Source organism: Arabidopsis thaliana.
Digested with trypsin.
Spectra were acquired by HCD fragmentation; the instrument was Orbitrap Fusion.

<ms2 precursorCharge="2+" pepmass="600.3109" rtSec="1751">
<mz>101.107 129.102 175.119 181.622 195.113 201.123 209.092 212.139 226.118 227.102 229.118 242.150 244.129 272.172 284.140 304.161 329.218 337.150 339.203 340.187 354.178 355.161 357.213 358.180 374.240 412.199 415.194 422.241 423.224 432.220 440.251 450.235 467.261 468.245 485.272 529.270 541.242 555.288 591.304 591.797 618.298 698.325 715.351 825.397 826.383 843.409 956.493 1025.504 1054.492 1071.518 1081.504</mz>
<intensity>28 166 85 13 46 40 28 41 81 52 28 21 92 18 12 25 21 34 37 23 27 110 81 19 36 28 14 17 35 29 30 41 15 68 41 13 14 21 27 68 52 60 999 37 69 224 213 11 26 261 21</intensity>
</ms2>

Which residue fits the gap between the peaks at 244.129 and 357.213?
The two peaks differ by 113.084; this matches leucine or isoleucine (L/I), residue mass 113.084.

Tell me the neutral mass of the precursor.
The calculation (m/z − 1.00728) × 2 returns 1198.607 Da.

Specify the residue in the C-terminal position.
Arginine, R.

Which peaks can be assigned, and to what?
175.119 -> y1, 304.161 -> y2, 432.220 -> y3, 618.298 -> y4, 715.351 -> y5, 358.180 -> y5^2, 843.409 -> y6, 956.493 -> y7, 1071.518 -> y8, 244.129 -> b2, 357.213 -> b3, 485.272 -> b4, 1025.504 -> b8, 415.194 -> y3-NH3, 698.325 -> y5-NH3, 825.397 -> y6-H2O, 826.383 -> y6-NH3, 1054.492 -> y8-NH3, 226.118 -> b2-H2O, 227.102 -> b2-NH3, 339.203 -> b3-H2O, 340.187 -> b3-NH3, 467.261 -> b4-H2O, 468.245 -> b4-NH3, 101.107 -> a1, 329.218 -> a3, 591.304 -> prec-H2O^2, 591.797 -> prec-NH3^2, 201.123 -> internal DI-CO, 229.118 -> internal DI, 242.150 -> internal IQ, 284.140 -> internal PW, 412.199 -> internal QPW, 541.242 -> internal PWQE

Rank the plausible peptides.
{"KDIQPWQER": "99%"}

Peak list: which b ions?
b2, b3, b4 and b8.

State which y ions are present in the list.
y1, y2, y3, y4, y5, y6, y7 and y8.